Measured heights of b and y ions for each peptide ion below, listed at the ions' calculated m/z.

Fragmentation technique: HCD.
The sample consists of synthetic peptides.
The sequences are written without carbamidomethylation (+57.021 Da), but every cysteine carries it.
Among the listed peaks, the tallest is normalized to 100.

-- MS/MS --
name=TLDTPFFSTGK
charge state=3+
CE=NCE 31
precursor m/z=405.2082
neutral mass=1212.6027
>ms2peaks
147.1128 / 51 y1
204.1343 / 73 y2
215.1390 / 84 b2
305.1819 / 40 y3
330.1660 / 52 b3
392.2054 / 100 y7(2+)
392.2140 / 100 y4
431.2137 / 75 b4
528.2664 / 25 b5
539.2824 / 78 y5
686.3508 / 34 y6
783.4036 / 13 y7

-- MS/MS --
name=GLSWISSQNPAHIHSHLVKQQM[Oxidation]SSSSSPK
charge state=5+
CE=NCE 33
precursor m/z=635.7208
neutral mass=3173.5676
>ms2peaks
147.1128 / 45 y1
171.1128 / 84 b2
244.1656 / 93 y2
258.1448 / 44 b3
331.1976 / 8 y3
418.2296 / 8 y4
444.2242 / 19 b4
505.2617 / 11 y5
520.5997 / 9 y14(3+)
541.7428 / 7 y10(2+)
549.6104 / 13 y15(3+)
557.3082 / 21 b5
592.2937 / 24 y6
595.2967 / 11 y16(3+)
605.7902 / 28 y11(2+)
644.3402 / 11 b6
655.3245 / 58 y12(2+)
678.6777 / 23 y18(3+)
679.3257 / 46 y7
702.3568 / 17 y19(3+)
711.8665 / 24 y13(2+)
734.7076 / 100 y20(3+)
772.7220 / 33 y21(3+)
780.3959 / 23 y14(2+)
815.4081 / 20 y22(3+)
823.9120 / 12 y15(2+)
826.3611 / 13 y8
844.4188 / 31 y23(3+)
873.4295 / 65 y24(3+)
892.4414 / 29 y16(2+)
1017.5129 / 18 y18(2+)
1070.5265 / 21 b10
1101.5579 / 26 y20(2+)
1158.5793 / 11 y21(2+)
1210.5732 / 13 y11
1422.7257 / 10 y13

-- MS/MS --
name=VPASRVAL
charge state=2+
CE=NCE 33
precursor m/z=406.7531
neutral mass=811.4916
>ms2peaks
132.1019 / 7 y1
197.1284 / 5 b2
203.1390 / 2 y2
256.1530 / 3 b5(2+)
357.2189 / 86 y7(2+)
458.3085 / 2 y4
511.2987 / 4 b5
545.3406 / 37 y5
610.3671 / 2 b6
616.3777 / 100 y6
681.4042 / 2 b7
713.4304 / 50 y7

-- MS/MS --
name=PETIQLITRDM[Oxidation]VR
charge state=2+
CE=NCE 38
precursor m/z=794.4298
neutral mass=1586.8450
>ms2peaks
175.1190 / 97 y1
227.1026 / 80 b2
274.1874 / 21 y2
328.1503 / 100 b3
397.2029 / 3 y6(2+)
421.2228 / 9 y3
441.2344 / 13 b4
569.2930 / 20 b5
584.3220 / 3 b10(2+)
681.3821 / 4 y11(2+)
682.3770 / 18 b6
745.9034 / 5 y12(2+)
1167.6368 / 47 b10

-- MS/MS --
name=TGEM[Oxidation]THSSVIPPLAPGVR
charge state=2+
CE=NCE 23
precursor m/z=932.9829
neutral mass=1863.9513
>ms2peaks
175.1190 / 3 y1
428.2616 / 15 y4
499.2987 / 9 y5
673.2610 / 7 b6
709.4355 / 3 y7
760.2930 / 5 b7
789.4271 / 2 y15(2+)
806.4883 / 100 y8
847.3251 / 2 b8
853.9484 / 3 y16(2+)
919.5724 / 19 y9
946.3935 / 12 b9
1018.6407 / 2 y10
1059.4775 / 76 b10
1105.6729 / 7 y11
1192.7048 / 8 y12
1329.7638 / 2 y13
1366.6671 / 5 b13
1437.7042 / 5 b14

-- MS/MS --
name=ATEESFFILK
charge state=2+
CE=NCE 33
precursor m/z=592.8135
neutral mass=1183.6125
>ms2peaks
147.1128 / 46 y1
173.0921 / 57 b2
260.1969 / 80 y2
302.1347 / 5 b3
373.2809 / 40 y3
431.1772 / 3 b4
520.3494 / 45 y4
667.4178 / 32 y5
754.4498 / 90 y6
883.4924 / 100 y7
1012.5350 / 91 y8
1113.5826 / 7 y9

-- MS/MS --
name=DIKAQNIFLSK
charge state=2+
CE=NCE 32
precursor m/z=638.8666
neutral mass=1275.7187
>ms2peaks
147.1128 / 20 y1
229.1183 / 7 b2
234.1448 / 59 y2
335.6796 / 2 b6(2+)
347.2289 / 24 y3
357.2133 / 4 b3
392.2216 / 4 b7(2+)
428.2504 / 16 b4
465.7558 / 2 b8(2+)
494.2973 / 27 y4
522.2979 / 1 b9(2+)
524.8111 / 100 y9(2+)
556.3090 / 6 b5
565.8138 / 1 b10(2+)
581.3531 / 27 y10(2+)
607.3813 / 7 y5
670.3519 / 11 b6
721.4243 / 14 y6
783.4359 / 10 b7
849.4828 / 20 y7
920.5200 / 64 y8
930.5043 / 6 b8
1043.5884 / 3 b9
1048.6150 / 19 y9
1130.6205 / 1 b10

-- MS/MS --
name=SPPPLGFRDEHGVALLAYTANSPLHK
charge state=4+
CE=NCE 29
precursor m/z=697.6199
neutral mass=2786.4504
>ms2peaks
147.1128 / 34 y1
185.0921 / 42 b2
284.1717 / 11 y2
348.1954 / 7 y6(2+)
383.7140 / 10 y7(2+)
434.2378 / 28 y8(2+)
463.9019 / 8 b13(3+)
487.5809 / 57 b14(3+)
494.3085 / 25 y4
515.7695 / 22 y9(2+)
525.2756 / 82 b15(3+)
562.9703 / 25 b16(3+)
581.3406 / 18 y5
586.6493 / 29 b17(3+)
607.6600 / 15 y17(3+)
607.8300 / 11 y11(2+)
641.0037 / 9 b18(3+)
645.8149 / 11 b12(2+)
674.6863 / 10 b19(3+)
695.3835 / 100 y6
696.3715 / 40 b7
698.0360 / 87 y19(3+)
730.8677 / 33 b14(2+)
766.4206 / 47 y7
787.4097 / 86 b15(2+)
843.9517 / 23 b16(2+)
867.4683 / 65 y8
868.4625 / 77 y24(3+)
879.4703 / 51 b17(2+)
1030.5316 / 30 y9
1101.5687 / 28 y10